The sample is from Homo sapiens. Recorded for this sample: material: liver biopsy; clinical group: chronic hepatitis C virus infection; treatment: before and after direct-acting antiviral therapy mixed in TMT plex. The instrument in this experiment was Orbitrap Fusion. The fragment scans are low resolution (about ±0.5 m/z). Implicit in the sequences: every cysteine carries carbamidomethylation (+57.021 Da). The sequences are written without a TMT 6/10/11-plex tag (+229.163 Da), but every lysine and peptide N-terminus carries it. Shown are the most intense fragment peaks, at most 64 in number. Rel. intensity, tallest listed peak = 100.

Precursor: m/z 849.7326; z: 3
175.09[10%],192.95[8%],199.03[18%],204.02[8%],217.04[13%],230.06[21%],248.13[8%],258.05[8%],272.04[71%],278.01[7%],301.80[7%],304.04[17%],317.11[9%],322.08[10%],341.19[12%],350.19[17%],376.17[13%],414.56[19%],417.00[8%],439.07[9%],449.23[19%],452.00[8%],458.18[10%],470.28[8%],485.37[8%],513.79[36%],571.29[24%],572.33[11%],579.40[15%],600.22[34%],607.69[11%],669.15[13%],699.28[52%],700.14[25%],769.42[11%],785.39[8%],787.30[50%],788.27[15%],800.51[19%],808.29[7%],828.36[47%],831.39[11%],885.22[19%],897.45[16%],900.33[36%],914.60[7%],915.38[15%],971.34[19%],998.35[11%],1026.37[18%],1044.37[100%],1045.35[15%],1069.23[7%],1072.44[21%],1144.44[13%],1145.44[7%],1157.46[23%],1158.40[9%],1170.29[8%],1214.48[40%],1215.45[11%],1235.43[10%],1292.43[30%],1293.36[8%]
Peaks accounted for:
b7: 1044.37
y2: 272.04
b4: 699.28
y7-H3PO4: 787.30
b5: 828.36
b9: 1214.48
y8-H3PO4: 900.33
b3: 600.22
b4 iso1: 700.14
b8: 1157.46
y10-H3PO4: 1072.44
y9-H3PO4: 971.34
y7: 885.22
b7-H2O: 1026.37
b6-H2O: 897.45
y7-H3PO4 iso1: 788.27
b7 iso1: 1045.35
b6: 915.38
y5: 669.15
b9 iso1: 1215.45
y8: 998.35
y1: 175.09
b8 iso1: 1158.40
b1: 317.11
y3: 439.07
y10: 1170.29
y9: 1069.23
Call: SPWVESEIGYTALSETES[Phospho]PR (confidence 99%)
Modifications: phosphorylation on S18 | Calculated monoisotopic mass: 2546.1781 Da | Precursor neutral mass: 2546.176 Da